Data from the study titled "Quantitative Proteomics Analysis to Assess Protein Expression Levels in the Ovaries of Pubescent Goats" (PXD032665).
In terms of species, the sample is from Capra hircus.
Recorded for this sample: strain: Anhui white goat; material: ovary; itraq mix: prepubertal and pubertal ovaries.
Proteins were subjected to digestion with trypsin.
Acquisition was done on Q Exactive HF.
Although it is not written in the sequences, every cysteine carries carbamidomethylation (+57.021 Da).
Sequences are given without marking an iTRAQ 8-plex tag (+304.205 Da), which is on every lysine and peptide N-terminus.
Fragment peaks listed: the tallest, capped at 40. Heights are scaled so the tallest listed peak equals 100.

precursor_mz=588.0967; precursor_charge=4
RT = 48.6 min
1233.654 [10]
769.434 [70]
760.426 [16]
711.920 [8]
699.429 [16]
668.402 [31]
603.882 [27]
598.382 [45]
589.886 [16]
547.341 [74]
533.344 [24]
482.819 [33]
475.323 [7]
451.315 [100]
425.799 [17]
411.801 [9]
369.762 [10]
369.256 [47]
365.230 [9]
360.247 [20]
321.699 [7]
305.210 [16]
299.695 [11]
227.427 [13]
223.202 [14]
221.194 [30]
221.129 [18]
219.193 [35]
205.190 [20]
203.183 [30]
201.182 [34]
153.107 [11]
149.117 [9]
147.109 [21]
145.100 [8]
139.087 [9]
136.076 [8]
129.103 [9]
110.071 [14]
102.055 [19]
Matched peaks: y1 451.315, y2 598.382, y2^2 299.695, y3 699.429, b1^2 369.256, b2^2 425.799, b3^2 482.819, b4^2 547.341, b5^2 603.882, b6^2 668.402, b7^2 711.920, b8^2 769.434, b8-H2O^2 760.426, immonium E 102.055, intact tag 305.210
Shortlist: {"KLNELESDLTFK": "99%"}
PTMs: only the fixed ones
Chemical formula: C85[13C]21H177N24[15N]3O31
Calculated mass: 2348.3719 Da
Bonds covered: 11 of 11
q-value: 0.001